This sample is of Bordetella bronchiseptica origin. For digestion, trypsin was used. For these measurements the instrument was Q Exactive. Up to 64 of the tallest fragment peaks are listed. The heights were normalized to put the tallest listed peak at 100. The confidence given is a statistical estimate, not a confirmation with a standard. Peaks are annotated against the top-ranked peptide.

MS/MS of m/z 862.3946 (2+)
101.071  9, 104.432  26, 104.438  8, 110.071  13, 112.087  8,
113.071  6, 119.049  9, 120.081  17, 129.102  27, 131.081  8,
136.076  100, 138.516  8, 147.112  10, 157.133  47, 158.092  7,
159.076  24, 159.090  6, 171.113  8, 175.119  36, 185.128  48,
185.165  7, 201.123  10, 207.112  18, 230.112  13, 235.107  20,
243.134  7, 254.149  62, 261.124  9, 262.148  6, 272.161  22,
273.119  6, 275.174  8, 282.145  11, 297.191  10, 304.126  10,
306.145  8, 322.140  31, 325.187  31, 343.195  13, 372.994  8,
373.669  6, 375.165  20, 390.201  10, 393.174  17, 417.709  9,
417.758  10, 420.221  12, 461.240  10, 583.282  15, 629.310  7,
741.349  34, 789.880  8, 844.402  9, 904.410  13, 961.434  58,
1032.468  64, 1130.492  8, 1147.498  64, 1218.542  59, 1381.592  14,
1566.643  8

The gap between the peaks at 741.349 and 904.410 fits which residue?
The interval measures 163.061 and matches tyrosine (Y), residue mass 163.063.

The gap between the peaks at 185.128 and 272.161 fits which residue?
Taking the difference yields 87.033, in agreement with serine (S), residue mass 87.032.

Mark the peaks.
y(1) +R: 175.119
y(2) +S: 262.148
y(4) +GT: 420.221
y(5) +Y: 583.282
y(7) +GT: 741.349
y(8) +Y: 904.410
y(9) +G: 961.434
y(10) +A: 1032.468
y(11) +N(deam): 1147.498
y(12) +A: 1218.542
y(13) +Y: 1381.592
b(2) +AL: 185.128
b(3) +S: 272.161
b(4) +A: 343.195
y(1)-NH3: 158.092
y(11)-NH3: 1130.492
b(3)-H2O: 254.149
b(4)-H2O: 325.187
a(2): 157.133
internal SA-CO: 131.081
internal SA: 159.076
internal LS: 201.123
internal AY-CO: 207.112
internal AY: 235.107
internal SAY-H2O: 304.126
internal AYA: 306.145
internal SAY: 322.140
internal SAYA: 393.174
Imm-R-NH3: 112.087
Imm-Y: 136.076

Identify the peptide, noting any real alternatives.
ALSAYAN(deam)AGYGTYGTSR (99%)

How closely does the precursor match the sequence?
Since the calculated m/z is 862.3997, the error works out to -6.0 ppm.

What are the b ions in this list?
b2, b3 and b4.

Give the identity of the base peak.
Ion Imm-Y is the peak at m/z 136.076: the immonium ion of tyrosine.

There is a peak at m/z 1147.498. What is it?
The signal at m/z 1147.498 is annotated y(11): the last 11 residues (NAGYGTYGTSR), charge 1+.